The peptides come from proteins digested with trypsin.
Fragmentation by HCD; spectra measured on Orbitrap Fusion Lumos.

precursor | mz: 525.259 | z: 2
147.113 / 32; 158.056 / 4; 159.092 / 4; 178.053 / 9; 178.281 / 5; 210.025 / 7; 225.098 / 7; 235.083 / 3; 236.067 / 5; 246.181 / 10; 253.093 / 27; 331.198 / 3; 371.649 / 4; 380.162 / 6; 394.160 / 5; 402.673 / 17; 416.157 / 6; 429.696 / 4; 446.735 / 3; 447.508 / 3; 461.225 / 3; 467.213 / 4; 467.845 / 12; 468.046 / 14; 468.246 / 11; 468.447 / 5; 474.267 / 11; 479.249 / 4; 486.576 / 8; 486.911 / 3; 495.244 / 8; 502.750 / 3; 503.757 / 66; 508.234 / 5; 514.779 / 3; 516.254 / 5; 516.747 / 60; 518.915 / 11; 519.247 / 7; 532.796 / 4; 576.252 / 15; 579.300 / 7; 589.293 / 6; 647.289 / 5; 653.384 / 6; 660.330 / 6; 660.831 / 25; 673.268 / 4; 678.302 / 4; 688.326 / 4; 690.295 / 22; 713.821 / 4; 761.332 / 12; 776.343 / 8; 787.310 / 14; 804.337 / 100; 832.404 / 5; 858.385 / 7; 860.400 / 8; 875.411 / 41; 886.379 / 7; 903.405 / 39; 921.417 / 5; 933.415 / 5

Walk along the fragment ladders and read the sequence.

The precursor appears at m/z 525.259 with charge 2+; its neutral mass is 1048.503 Da.

y ions read from the C-terminal end; the starting point is water plus a proton (19.018):
y1 147.113: +128.095 = K
y2 246.181: +99.068 = V
y4 474.267: +228.086 = possibly M + P, or N + N (order not shown)
y5 589.293: +115.026 = D
From the final y ion to the whole peptide (MH+): 460.22 = unidentified residues

b series, read from the N-terminus, starting from a proton (1.007):
b1 158.056: +157.049 = N with the terminal +43.01
b3 461.225: +303.169 = possibly F + R (order not shown)
b4 576.252: +115.027 = D
b5 690.295: +114.043 = N
b6 804.337: +114.042 = N
b7 903.405: +99.068 = V
(MH+ - H2O) less the final b ion: 128.10 = K

Putting the steps together: [+43.0058]-N[303.169 Da]DNNVK. This is not a full sequence.

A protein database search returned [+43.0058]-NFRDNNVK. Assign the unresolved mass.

303.169 = FR (calculated 303.170)
The peptide's calculated mass is 1048.505 Da.

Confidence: 0.85
Identified fragments: {"y1": 147.113, "b1": 158.056, "y2": 246.181, "b6-NH3 2+": 394.160, "b6 2+": 402.673, "y7 2+": 446.735, "b3": 461.225, "y4": 474.267, "p-H2O 2+": 516.254, "p-NH3 2+": 516.747, "b4": 576.252, "y5": 589.293, "b5-NH3": 673.268, "b5": 690.295, "a6": 776.343, "b6-NH3": 787.310, "b6": 804.337, "a7": 875.411, "b7-NH3": 886.379, "b7": 903.405}